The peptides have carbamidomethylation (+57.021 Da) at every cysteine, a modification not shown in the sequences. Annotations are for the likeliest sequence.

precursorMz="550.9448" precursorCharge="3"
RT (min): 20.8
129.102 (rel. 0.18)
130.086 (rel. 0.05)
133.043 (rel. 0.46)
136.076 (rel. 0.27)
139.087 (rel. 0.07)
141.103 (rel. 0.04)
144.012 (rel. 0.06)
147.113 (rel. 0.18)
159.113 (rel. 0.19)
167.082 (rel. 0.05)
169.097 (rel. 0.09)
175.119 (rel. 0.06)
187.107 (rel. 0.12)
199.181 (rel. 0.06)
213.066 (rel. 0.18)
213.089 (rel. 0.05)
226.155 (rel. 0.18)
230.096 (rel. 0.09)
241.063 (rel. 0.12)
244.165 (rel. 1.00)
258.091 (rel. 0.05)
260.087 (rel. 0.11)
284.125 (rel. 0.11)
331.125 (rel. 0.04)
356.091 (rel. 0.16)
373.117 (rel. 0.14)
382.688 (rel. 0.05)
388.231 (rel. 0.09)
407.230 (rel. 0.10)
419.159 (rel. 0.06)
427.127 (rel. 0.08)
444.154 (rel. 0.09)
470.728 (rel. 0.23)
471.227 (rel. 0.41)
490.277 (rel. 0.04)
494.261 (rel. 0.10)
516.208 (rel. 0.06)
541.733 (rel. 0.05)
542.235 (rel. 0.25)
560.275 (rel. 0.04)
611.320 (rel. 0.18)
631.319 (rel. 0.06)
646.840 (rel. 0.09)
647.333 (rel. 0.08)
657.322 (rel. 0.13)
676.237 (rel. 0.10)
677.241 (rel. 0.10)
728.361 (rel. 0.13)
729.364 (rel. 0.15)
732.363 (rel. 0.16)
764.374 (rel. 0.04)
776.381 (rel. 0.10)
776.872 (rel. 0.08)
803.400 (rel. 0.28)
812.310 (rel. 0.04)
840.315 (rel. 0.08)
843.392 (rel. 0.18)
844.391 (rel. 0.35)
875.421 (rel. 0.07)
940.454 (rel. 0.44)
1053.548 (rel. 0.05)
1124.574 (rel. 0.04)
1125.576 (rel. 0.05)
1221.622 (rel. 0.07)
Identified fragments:
| m/z | ion |
|---|---|
| 175.119 | y1+ +R |
| 388.231 | y3+ +NV |
| 560.275 | y5+ +GD |
| 631.319 | y6+ +A |
| 732.363 | y7+ +T |
| 803.400 | y8+ +A |
| 940.454 | y9+ +H |
| 470.728 | y9++ |
| 1053.548 | y10+ +I |
| 1124.574 | y11+ +A |
| 1221.622 | y12+ +P |
| 611.320 | y12++ |
| 646.840 | y13++ +A |
| 776.381 | y16++ +SGD |
| 187.107 | b2+ +VS |
| 169.097 | b2-H2O+ |
| 159.113 | a2+ |
| 260.087 | int SGD |
| 284.125 | int DAP |
| 331.125 | int SGDA |
| 490.277 | int PAIHA |
| 1125.576 | y11+ 13C |
Rank 1: VSGDAPAIHATAGDNVR
ID confidence: 0.99
Molecular formula: C68H111N23O25
Monoisotopic mass: 1649.8121 Da
Matched intensity: 30%
Bonds covered: 13 of 16
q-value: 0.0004
Taxon: Olea europaea
Neutral mass: 1649.813 Da
Stretches of unproven order: G3-D4, G13-D14, N15-V16
Probably mixed in: CPDAYSYPK, 2+, precursor 550.74. Ions: y1+ 147.113, y2+ 244.165, b2+ 258.091, b3+ 373.117, y3+ 407.230, b4+ 444.154, y4+ 494.261, y5+ 657.322, y6+ 728.361, y7+ 843.392

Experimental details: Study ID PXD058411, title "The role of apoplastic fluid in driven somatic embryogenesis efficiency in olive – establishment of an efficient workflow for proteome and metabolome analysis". Origin (species): Olea europaea subsp. europaea. The sample: strain: cultivar Galega vulgar, embryogenic line; material: conditioned culture medium (secretome). The protease here was trypsin. For these measurements the instrument was Orbitrap Exploris 240.